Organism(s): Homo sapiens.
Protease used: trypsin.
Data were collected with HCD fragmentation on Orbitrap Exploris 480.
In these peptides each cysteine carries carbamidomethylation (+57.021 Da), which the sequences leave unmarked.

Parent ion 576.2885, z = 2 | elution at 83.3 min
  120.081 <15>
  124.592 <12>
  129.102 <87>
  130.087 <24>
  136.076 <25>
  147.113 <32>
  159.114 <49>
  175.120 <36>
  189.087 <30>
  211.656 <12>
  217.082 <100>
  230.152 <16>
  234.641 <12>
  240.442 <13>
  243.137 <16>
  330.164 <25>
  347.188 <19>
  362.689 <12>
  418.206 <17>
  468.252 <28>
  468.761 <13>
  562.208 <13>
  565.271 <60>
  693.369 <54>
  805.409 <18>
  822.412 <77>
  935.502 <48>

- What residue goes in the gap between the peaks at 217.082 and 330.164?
  Observed difference: 113.082. Matching residue: leucine or isoleucine (L/I). Residue mass: 113.084.

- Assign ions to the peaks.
  y1 +R at 175.12 | y3 +QD at 418.21 | y4 +F at 565.27 | y5 +K at 693.37 | y5++ at 347.19 | y6 +E at 822.41 | y7 +L at 935.50 | y7++ at 468.25 | b2 +SE at 217.08 | b3 +L at 330.16 | a2 at 189.09 | imm(F) at 120.08

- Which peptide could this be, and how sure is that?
  - SELEKFQDR | very strong, 99%

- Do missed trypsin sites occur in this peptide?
  It contains 1, located after K5.

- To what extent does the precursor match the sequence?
  theoretical_mz=576.2882; error=+0.5 ppm.

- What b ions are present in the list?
  b2 and b3.

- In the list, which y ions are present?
  y1, y3, y4, y5, y6 and y7.